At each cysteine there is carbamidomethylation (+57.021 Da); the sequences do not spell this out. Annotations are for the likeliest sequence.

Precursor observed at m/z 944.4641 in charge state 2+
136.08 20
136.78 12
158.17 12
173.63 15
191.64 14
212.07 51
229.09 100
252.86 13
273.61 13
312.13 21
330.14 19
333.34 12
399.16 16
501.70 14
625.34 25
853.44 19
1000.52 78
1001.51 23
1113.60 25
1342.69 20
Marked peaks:
y7	625.34
y9 +EV	853.44
y10 +F	1000.52
y11 +I	1113.60
y14 +TGA	1342.69
b2 +NN	229.09
b3 +T	330.14
b2-NH3	212.07
b3-H2O	312.13
b4-H2O	399.16
Top candidate: NNTSETGAIFEVGGGHVAK, very likely, 90%
Mods: none
Theoretical neutral mass: 1886.9123 Da
Mass error: +0.7 ppm
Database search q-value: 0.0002
Species: Sordaria macrospora
Precursor neutral mass: 1886.914 Da

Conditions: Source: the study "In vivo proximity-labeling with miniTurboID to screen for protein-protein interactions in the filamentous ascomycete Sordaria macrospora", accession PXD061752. Sample from Sordaria macrospora. Mycelium grown 3 days in BMM, biotin pulse; lysis, Strep-Tactin affinity capture of biotinylated proteins, SDS-PAGE, in-gel trypsin digestion, C18 StageTips; nanoLC C18 on Q Exactive HF, data-dependent top10 HCD; MaxQuant LFQ. Sample details: material: mycelium, biotin affinity-enriched proteins; medium: Biomalt maize medium. Cleaved with trypsin. Instrument = Q Exactive HF. Fragment peaks have been charge-reduced to 1+ wherever their charge could be determined.